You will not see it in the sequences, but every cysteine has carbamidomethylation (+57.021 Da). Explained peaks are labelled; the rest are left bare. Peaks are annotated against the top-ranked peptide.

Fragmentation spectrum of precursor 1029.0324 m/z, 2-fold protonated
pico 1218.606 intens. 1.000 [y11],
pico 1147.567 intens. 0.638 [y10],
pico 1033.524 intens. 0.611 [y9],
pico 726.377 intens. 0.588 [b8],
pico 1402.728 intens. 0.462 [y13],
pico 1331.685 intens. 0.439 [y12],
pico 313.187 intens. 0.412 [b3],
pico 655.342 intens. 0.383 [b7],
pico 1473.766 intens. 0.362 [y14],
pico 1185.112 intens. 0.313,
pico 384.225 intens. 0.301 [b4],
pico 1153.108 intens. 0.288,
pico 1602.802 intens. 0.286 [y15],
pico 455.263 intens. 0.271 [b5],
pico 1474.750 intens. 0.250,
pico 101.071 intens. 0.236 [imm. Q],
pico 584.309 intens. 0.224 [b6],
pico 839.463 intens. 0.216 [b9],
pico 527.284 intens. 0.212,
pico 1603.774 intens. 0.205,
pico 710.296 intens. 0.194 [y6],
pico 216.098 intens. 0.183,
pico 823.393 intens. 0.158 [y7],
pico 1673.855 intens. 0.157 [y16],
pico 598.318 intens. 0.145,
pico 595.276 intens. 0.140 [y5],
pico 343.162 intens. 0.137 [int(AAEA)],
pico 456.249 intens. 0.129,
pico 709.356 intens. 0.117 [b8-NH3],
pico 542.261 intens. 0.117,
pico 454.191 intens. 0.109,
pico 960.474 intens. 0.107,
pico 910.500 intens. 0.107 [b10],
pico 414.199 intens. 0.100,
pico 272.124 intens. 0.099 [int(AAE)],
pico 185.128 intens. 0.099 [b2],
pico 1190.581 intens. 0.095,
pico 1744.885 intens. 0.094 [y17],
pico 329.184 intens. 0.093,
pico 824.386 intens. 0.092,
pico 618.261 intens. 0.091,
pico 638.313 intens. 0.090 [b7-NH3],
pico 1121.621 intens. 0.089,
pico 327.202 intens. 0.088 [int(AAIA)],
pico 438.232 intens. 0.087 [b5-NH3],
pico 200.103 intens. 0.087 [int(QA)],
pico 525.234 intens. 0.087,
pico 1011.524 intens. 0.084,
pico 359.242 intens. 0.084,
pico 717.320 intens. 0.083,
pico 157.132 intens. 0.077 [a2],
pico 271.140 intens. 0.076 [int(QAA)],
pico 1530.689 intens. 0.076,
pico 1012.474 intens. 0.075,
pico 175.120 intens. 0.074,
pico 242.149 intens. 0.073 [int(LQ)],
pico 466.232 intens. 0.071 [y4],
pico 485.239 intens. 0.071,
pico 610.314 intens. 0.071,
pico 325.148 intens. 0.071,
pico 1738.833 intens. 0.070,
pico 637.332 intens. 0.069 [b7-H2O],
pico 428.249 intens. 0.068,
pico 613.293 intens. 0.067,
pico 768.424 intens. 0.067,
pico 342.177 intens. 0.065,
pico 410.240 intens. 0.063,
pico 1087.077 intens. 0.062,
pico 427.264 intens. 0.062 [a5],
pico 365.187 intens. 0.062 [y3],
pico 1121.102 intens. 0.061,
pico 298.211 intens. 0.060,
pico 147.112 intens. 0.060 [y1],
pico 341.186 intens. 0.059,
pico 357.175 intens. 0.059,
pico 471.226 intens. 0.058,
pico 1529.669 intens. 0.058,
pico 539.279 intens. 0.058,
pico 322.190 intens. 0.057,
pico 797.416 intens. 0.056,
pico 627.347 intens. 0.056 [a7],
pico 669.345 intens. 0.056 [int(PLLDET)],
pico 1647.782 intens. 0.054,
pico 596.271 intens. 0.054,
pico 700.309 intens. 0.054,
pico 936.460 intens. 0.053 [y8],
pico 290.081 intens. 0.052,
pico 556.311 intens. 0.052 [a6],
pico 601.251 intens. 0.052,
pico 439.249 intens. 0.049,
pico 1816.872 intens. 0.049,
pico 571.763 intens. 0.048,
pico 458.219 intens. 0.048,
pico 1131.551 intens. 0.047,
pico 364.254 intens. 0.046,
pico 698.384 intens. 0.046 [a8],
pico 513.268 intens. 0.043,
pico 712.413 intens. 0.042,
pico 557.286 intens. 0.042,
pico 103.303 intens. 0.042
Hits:
* ALQAAEAAIANPLLDETSMK | 0.99
Modified residues: none
Elemental formula: C88H149N23O31S
Matched intensity: 64%
Cleavages seen: 17 of 19
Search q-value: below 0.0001
Observed mass: 2056.050 Da
Stretches of unproven order: A1-L2, S18-M19

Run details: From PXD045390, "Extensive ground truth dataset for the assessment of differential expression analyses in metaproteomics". Cleaved with trypsin. Run on Orbitrap Exploris 480, fragmented with HCD.